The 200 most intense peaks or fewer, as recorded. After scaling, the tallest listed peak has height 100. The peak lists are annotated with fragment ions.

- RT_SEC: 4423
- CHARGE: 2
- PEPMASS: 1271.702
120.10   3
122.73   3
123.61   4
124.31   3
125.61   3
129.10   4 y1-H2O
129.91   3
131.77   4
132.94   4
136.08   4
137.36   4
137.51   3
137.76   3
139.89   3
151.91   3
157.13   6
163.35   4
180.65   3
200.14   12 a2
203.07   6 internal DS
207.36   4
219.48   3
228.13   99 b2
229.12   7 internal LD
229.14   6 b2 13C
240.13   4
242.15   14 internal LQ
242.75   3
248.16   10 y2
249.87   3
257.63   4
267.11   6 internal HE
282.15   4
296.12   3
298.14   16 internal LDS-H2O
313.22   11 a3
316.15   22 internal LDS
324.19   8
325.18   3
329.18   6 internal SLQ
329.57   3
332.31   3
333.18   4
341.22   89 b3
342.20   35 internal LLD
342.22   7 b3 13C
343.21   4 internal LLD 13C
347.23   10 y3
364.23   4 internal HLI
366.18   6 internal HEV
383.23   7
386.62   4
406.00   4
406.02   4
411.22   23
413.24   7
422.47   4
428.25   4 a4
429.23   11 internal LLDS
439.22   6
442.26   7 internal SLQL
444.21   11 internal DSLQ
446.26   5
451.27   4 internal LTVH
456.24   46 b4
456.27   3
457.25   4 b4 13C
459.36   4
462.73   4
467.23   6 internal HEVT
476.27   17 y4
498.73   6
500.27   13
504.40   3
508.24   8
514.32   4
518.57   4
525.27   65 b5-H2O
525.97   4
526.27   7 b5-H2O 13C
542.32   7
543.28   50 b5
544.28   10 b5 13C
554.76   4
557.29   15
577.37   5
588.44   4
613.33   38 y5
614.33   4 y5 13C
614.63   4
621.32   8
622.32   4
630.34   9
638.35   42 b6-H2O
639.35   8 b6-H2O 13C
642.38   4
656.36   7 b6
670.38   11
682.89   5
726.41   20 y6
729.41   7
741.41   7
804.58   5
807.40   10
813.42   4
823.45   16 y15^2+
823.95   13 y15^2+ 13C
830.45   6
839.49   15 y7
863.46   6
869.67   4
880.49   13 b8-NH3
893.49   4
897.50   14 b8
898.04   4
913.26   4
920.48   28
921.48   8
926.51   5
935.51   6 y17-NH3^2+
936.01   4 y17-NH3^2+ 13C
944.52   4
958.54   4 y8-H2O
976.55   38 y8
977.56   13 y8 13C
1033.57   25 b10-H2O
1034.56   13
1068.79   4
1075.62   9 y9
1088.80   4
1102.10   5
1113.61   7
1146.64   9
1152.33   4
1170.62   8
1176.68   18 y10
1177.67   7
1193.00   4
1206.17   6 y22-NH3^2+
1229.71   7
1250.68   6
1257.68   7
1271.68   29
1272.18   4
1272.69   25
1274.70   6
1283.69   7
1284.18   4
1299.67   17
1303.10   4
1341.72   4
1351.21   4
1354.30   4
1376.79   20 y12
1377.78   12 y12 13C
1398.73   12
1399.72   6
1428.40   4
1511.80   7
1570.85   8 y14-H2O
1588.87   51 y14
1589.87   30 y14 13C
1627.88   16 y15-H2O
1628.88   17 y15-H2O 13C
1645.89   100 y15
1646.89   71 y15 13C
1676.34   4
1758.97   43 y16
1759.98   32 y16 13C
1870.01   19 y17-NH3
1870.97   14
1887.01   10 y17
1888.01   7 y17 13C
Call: [Carbamyl]-ALLDSLQLGPDSLTVHLIHEVTK
Conf.: 99%
Modified residues: carbamylation on the N-terminus
Chemical formula: C113H188N30O36
Calculated mass: 2541.3803 Da
Intensity explained: 68%
Backbone bonds with an ion: 18 of 22
Protein match: Neutral alpha-glucosidase AB (GANAB, Q14697)
Residues: 62-84
Species: Homo sapiens
Observed mass: 2541.389 Da
Residues whose order the peaks leave open: A1-L2, P10-D11, S12-L13, T22-K23

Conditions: The biological source of the sample is Homo sapiens. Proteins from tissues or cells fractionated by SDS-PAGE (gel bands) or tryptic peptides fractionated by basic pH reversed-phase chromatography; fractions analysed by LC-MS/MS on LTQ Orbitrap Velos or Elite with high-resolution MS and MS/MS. Sample details: clinical group: histologically normal; time: fetal; material: testis; extract: basic reversed-phase peptide fractionation; method: basic reversed-phase fractionation, LTQ Orbitrap Elite; fraction: 02. Enzymatic digestion was performed using trypsin. Fragmentation = HCD.